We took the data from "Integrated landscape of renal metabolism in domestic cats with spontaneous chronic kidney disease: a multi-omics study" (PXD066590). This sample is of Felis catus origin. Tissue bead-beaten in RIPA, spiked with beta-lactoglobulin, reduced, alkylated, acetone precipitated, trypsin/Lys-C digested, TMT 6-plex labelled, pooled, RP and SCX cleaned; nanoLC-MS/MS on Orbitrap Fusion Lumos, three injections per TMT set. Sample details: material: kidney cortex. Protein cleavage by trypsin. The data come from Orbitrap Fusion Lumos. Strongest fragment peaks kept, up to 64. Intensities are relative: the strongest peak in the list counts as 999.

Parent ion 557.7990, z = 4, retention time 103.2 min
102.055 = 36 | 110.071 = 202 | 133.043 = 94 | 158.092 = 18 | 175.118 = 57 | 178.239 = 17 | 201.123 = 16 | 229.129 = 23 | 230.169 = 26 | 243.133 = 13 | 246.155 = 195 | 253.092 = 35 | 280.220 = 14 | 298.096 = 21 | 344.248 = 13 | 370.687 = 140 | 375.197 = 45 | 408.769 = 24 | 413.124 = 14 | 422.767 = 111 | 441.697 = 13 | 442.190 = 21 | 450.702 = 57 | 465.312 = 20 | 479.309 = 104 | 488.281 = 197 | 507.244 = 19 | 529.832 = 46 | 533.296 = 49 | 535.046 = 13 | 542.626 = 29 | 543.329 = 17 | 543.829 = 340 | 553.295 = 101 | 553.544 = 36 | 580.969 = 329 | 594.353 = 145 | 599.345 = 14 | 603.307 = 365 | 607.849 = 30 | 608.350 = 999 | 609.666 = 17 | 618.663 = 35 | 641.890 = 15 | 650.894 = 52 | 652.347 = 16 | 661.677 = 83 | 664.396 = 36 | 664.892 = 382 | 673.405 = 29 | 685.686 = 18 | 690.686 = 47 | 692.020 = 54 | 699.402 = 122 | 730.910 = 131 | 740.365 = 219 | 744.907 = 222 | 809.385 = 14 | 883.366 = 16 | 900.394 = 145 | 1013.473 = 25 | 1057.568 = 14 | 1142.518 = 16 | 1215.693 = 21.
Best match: [TMT6plex]-K[TMT6plex]QELEEIC[Carbamidomethyl]HDLEAR - very strong, 99%
Modifications: a TMT 6/10/11-plex tag on the N-terminus, a TMT 6/10/11-plex tag on K1 and carbamidomethylation on C8; Chemical formula: C89[13C]8H160N24[15N]2O31S; Explained intensity: 83%; Backbone bonds with an ion: 11 of 13; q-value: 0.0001; Order not shown by the fragments: K1-E3
Labelled peaks: 175.118: y1 +R; 246.155: y2 +A; 375.197: y3 +E; 488.281: y4 +L; 603.307: y5 +D; 740.365: y6 +H; 370.687: y6++; 900.394: y7 +C[Carbamidomethyl]; 450.702: y7++; 1013.473: y8 +I; 507.244: y8++; 1142.518: y9 +E; 422.767: b3++ +[TMT6plex]-K[TMT6plex]QE; 479.309: b4++ +L; 543.829: b5++ +E; 1215.693: b6 +E; 608.350: b6++; 664.892: b7++ +I; 744.907: b8++ +C[Carbamidomethyl]; 542.626: b9+++ +H; 580.969: b10+++ +D; 618.663: b11+++ +L; 661.677: b12+++ +E; 158.092: y1-NH3; 229.129: y2-NH3; 883.366: y7-NH3; 441.697: y7-H2O++; 442.190: y7-NH3++; 599.345: b6-H2O++; 553.295: p-H2O++++; 553.544: p-NH3++++; 243.133: int(EL); 253.092: int(HD); 298.096: int(C[Carbamidomethyl]H); 413.124: int(C[Carbamidomethyl]HD); 102.055: imm(E); 110.071: imm(H); 133.043: imm(C(cam)); 230.169: whole tag